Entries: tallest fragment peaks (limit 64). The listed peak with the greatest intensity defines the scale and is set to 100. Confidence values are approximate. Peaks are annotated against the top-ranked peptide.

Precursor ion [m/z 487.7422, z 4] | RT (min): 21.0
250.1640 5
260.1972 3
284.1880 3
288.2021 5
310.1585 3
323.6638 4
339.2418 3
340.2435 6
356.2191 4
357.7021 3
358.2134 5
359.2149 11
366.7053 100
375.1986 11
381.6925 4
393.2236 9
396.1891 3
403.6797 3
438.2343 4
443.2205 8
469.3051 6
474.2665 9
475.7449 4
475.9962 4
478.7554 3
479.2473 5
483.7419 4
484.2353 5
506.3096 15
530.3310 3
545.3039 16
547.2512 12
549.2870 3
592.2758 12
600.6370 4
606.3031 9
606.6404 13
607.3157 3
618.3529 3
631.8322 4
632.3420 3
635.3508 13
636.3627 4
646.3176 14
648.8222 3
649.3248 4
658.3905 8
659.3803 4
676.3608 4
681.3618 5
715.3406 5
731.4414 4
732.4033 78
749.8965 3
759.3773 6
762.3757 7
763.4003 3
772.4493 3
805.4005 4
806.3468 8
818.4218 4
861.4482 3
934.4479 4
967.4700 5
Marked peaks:
260.1972: y2 +LK
676.3608: y6
805.4005: y7 +E
934.4479: y8 +E
631.8322: y11^2 +SIK
681.3618: y12^2 +V
749.8965: y13^2 +H
549.2870: y14^3 +F
606.3031: y16^3 +GN
606.6404: y16^3 M+1
Match: MGNFHVSIKEEDEATLK
Match confidence: fairly high, 90%
PTMs: none
Elemental formula: C84H134N22O29S
Error: -0.6 ppm
Explained intensity: 10%
Bond coverage: 9 of 16
Observed mass: 1946.940 Da

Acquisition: The sample is from Myxococcus xanthus. Experimental condition: material: cells; treatment: biotin 100 µM and cephalexin 35 µg/ml; time: 4 h; medium: 1% CTT liquid medium; extract: streptavidin enrichment of biotinylated proteins, on-bead tryptic digest. Digested with trypsin. These are HCD spectra acquired on Orbitrap Exploris 480.